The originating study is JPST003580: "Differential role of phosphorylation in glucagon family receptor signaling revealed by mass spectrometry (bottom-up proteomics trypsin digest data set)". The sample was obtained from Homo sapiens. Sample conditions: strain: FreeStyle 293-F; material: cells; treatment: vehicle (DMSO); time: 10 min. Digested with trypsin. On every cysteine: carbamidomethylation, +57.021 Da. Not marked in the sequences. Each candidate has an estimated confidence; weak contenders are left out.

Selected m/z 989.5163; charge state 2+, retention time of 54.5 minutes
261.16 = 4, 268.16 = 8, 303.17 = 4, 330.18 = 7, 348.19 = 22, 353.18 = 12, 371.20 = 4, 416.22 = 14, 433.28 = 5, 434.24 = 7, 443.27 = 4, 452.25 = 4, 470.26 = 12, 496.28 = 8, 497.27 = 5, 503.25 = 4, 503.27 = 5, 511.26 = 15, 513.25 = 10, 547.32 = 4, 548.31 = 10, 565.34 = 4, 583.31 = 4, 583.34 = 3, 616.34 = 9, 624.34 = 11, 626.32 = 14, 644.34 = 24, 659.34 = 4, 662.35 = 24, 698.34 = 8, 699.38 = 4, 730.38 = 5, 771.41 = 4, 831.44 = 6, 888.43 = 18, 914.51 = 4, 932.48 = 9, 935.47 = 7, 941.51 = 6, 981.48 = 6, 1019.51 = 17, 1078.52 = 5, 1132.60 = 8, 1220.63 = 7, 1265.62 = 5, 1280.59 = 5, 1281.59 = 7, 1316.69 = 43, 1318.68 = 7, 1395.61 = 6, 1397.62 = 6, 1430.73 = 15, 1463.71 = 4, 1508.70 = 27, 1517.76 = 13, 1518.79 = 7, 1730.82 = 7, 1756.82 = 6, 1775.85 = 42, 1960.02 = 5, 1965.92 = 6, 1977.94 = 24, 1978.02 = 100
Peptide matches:
  LFSLSNPSLSTTNLSGPSR [99%]
Modified residues: none; Theoretical neutral mass: 1977.0167 Da; Share of listed intensity explained: 48%; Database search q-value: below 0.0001; From protein: CREB-regulated transcription coactivator 3 (CRTC3, Q6UUV7); Protein positions: 366-384; Species: Homo sapiens; Residues the ladder does not order: L1-F2, P7-S8, G16-R19
Annotation:
b2: 261.16
b3-H2O: 330.18
b3: 348.19
y4: 416.22
b4-H2O: 443.27
y5: 503.27
b5: 548.31
y6: 616.34
b6-H2O: 644.34
b6: 662.35
y7: 730.38
y8: 831.44
y9: 932.48
b9-H2O: 941.51
y10: 1019.51
y11: 1132.60
y13: 1316.69
y14: 1430.73
y15: 1517.76
precursor: 1978.02